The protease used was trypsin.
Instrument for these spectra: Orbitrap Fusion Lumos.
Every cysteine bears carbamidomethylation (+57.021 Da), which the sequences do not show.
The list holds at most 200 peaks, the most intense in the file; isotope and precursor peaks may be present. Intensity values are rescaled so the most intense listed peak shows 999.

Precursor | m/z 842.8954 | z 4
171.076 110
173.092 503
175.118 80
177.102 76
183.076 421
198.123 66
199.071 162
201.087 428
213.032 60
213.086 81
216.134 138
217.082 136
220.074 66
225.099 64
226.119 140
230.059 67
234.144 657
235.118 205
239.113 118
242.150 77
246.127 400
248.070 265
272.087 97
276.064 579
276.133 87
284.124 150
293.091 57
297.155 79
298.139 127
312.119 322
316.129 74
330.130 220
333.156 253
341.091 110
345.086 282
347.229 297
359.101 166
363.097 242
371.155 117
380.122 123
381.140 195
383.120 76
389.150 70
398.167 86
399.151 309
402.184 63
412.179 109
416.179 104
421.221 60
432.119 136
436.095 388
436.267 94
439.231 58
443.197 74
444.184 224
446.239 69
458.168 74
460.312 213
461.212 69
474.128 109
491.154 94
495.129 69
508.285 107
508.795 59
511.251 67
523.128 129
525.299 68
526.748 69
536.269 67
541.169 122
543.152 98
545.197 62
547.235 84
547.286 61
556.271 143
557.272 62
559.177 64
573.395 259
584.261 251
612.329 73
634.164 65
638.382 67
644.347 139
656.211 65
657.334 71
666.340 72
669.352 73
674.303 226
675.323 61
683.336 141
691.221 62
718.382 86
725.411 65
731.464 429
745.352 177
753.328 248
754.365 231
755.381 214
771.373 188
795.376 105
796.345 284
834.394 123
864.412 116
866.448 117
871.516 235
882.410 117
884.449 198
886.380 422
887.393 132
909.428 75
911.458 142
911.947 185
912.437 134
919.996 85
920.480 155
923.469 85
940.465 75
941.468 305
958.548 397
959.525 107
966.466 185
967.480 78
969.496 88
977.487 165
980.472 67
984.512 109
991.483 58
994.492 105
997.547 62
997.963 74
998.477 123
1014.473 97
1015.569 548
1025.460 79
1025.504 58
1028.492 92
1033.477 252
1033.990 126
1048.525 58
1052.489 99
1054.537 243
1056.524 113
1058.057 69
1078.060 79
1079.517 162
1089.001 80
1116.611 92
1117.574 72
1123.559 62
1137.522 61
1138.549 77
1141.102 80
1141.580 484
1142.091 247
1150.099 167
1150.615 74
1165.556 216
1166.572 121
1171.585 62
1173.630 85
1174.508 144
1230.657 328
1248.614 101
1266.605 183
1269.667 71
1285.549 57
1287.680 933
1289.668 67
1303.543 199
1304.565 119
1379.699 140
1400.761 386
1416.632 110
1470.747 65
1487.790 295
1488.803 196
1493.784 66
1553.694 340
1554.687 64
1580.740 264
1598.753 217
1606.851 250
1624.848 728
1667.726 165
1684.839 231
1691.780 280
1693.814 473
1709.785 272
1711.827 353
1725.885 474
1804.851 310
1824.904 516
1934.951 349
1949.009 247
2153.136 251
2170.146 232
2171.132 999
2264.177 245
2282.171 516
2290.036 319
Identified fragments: 175.118 y1; 536.269 b5; 674.303 y5; 683.336 b6; 745.352 b14^2; 754.365 b7; 882.410 y14-17^2; 886.380 y7; 940.465 y15^2; 966.466 b9; 997.963 y16^2; 1014.473 y8; 1033.477 y17^2; 1079.517 b10; 1089.001 y18^2; 1174.508 y9; 1285.549 y10-18; 1303.543 y10; 1416.632 y11; 1553.694 y12; 1554.687 y12 13C; 1667.726 y13; 1934.951 b18-18; 2290.036 y19
Suggested sequence: AVPHMFAPDIP(ox)Q(-nh3)ADVINHLECKPDTTHCR (40%) or none of these (60%)
Observed mass: 3367.552 Da